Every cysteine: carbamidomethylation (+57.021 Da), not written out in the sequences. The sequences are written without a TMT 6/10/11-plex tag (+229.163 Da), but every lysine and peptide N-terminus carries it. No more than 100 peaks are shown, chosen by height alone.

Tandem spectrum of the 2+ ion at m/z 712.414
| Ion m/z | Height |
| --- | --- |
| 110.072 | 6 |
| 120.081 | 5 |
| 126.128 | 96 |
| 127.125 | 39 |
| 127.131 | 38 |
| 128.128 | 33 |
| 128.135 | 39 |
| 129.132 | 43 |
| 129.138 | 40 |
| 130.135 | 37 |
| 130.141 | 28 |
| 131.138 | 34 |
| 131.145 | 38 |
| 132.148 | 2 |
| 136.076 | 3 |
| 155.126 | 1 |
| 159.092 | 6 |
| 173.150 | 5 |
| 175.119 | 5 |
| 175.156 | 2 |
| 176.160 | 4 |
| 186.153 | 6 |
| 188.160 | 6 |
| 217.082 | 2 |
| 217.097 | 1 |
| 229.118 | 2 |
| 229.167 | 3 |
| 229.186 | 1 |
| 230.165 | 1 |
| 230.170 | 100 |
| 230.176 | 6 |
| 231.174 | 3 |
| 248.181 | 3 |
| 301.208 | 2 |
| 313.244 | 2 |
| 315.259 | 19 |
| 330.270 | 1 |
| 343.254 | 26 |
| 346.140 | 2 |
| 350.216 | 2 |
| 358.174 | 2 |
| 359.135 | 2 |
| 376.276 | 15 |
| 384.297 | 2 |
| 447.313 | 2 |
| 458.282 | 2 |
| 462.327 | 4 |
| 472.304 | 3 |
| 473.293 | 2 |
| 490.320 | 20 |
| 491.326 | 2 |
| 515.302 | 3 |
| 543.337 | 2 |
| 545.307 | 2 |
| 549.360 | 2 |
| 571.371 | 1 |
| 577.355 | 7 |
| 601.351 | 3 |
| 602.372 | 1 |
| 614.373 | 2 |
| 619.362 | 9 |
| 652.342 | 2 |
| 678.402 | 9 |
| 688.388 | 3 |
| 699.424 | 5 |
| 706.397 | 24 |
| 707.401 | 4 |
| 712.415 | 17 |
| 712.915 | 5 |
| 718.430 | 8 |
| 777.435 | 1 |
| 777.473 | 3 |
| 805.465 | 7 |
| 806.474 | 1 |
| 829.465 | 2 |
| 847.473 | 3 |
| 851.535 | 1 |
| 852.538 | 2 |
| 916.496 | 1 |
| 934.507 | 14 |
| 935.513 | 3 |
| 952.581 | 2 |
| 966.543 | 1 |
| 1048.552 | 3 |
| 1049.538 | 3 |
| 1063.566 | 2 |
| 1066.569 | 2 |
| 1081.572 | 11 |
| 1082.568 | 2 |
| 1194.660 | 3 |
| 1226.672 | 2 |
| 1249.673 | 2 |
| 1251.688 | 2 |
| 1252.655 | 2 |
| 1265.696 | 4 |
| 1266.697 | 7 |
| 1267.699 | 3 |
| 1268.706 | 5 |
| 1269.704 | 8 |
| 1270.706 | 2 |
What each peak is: 120.081 imm F, 126.128 reporter ion, 127.125 reporter ion, 127.131 reporter ion, 128.128 reporter ion, 128.135 reporter ion, 129.132 reporter ion, 129.138 reporter ion, 130.135 reporter ion, 130.141 reporter ion, 131.138 reporter ion, 131.145 reporter ion, 132.148 reporter ion 13C, 217.082 SE internal, 229.118 EV internal, 230.170 cleaved tag, 231.174 cleaved tag 13C, 315.259 a1, 343.254 b1, 376.276 y1, 462.327 a2, 473.293 y2-NH3, 490.320 b2, 491.326 b2 13C, 549.360 a3, 577.355 b3, 601.351 y3-H2O, 619.362 y3, 678.402 a4, 688.388 b4-H2O, 706.397 b4, 707.401 b4 13C, 712.415 precursor++, 712.915 precursor++ 13C, 718.430 y4, 777.473 a5, 805.465 b5, 806.474 b5 13C, 829.465 y5-H2O, 847.473 y5, 916.496 b6-H2O, 934.507 b6, 935.513 b6 13C, 1048.552 b7, 1063.566 y7-H2O, 1081.572 y7, 1082.568 y7 13C
Leading candidate: LFSEVENK
Estimated probability: 99%
Mods: only the fixed ones
Theoretical neutral mass: 1422.8124 Da
Explained intensity: 84%
Cleavages seen: 7 of 7
Taxon: Homo sapiens
Observed mass: 1422.813 Da

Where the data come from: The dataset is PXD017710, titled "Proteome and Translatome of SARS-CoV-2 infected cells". The material is from Homo sapiens. The sample: run type: fraction series; material: cells; fraction: 4. Proteolytic enzyme: trypsin. The instrument in this experiment was Q Exactive HF; ions were fragmented by HCD.